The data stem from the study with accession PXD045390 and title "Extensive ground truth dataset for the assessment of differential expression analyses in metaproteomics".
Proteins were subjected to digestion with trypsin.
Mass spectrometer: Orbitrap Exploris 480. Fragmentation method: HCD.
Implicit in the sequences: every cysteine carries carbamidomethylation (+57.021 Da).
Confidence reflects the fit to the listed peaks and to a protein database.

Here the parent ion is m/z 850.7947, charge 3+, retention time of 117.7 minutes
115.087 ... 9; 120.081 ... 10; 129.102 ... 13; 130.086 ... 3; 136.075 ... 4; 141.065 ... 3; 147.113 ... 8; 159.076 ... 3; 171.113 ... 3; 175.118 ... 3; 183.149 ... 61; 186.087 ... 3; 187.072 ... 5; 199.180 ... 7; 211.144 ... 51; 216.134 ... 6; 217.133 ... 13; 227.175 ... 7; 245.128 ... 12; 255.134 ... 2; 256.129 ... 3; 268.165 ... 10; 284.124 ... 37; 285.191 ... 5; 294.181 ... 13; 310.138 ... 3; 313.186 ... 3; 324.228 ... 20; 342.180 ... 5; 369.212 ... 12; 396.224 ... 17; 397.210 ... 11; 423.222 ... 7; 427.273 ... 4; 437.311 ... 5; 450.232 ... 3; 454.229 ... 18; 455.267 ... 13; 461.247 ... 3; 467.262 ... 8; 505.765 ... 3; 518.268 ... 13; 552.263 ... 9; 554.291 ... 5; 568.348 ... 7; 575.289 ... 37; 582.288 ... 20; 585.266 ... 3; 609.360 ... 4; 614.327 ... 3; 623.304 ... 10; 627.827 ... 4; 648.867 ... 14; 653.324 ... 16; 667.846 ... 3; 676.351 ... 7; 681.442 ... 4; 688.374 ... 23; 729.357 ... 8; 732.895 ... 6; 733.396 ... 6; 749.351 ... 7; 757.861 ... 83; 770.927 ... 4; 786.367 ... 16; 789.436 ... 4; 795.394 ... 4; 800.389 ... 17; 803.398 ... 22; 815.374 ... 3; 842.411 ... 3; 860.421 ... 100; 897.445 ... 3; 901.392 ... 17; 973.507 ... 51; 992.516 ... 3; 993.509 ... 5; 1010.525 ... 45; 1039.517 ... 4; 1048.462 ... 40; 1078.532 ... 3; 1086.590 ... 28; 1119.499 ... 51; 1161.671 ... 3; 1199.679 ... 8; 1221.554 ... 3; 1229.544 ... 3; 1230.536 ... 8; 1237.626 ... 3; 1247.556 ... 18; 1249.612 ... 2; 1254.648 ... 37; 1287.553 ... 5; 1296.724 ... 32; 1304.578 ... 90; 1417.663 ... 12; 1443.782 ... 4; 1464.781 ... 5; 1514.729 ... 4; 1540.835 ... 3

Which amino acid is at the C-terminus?
Residue: arginine (R).

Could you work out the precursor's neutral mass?
Applying (m/z − 1.00728) × 3 yields 2549.362 Da.

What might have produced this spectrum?
SKPNNSTAPLPFPILIGDIGGTNAR
How sure: 0.99

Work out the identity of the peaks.
120.081 is immonium F, 175.118 is y1, 216.134 is b2, 285.191 is a3, 313.186 is b3, 324.228 is internal-PIL, 342.180 is internal-PFP, 437.311 is internal-PILI, 455.267 is internal-PLPF, 461.247 is y4, 505.765 is b10(2+), 518.268 is y5, 554.291 is b11(2+), 568.348 is internal-PFPIL, 575.289 is y6, 585.266 is internal-PNNSTA, 609.360 is internal-PILIGD, 627.827 is b12(2+), 648.867 is y13(2+), 667.846 is b13-NH3(2+), 676.351 is b13(2+), 688.374 is y7, 729.357 is b7, 732.895 is b14(2+), 733.396 is b14(2+)+i, 770.927 is y15(2+), 786.367 is y8-NH3, 789.436 is b15(2+), 800.389 is b8, 803.398 is y8, 842.411 is y9-H2O, 860.421 is y9, 897.445 is b9, 973.507 is y10, 992.516 is b10-H2O, 993.509 is b10-NH3, 1010.525 is b10, 1086.590 is y11, 1199.679 is y12, 1237.626 is b12-NH3, 1254.648 is b12, 1296.724 is y13, 1443.782 is y14, 1464.781 is b14, 1540.835 is y15
Apparently also in the isolation window: ADPLGQAFDYAEEFK (2+, m/z 850.90): 147.113 is y1, 187.072 is b2, 284.124 is b3, 294.181 is y2, 397.210 is b4, 423.222 is y3, 454.229 is b5, 552.263 is y4, 582.288 is b6, 623.304 is y5, 653.324 is b7, 901.392 is y7, 1048.462 is y8, 1119.499 is y9, 1247.556 is y10, 1304.578 is y11, 1417.663 is y12